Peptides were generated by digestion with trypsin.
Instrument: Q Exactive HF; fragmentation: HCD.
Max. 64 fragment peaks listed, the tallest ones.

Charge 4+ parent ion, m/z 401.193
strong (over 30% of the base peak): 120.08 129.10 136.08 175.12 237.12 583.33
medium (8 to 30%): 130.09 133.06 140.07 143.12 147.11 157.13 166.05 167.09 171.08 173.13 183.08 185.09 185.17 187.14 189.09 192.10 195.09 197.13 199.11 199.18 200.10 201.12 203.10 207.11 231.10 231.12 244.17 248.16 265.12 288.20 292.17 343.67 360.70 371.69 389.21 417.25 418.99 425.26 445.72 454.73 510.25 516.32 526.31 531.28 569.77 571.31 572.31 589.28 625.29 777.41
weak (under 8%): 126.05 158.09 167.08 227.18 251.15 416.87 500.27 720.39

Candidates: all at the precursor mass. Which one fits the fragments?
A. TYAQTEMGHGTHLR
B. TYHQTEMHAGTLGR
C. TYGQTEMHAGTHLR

A - TYAQTEMGHGTHLR. Matched ions (b and y): 13 for A, 2 for B and 7 for C.

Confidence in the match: 0.99
Explained peaks:
mz,ion
136.08,imm. Y
158.09,y(1)-NH3
167.09,internal GH-CO
175.12,y(1)
195.09,internal GH
200.10,internal AQ
203.10,internal TE-CO
231.10,internal TE
237.12,a(2)
251.15,internal HL
265.12,b(2)
288.20,y(2)
292.17,y(5)++
360.70,y(6)++
389.21,y(7)++
425.26,y(3)
445.72,y(8)-H2O++
454.73,y(8)++
510.25,y(9)-H2O++
526.31,y(4)
569.77,y(10)++
583.33,y(5)
625.29,y(11)-NH3++
720.39,y(6)
777.41,y(7)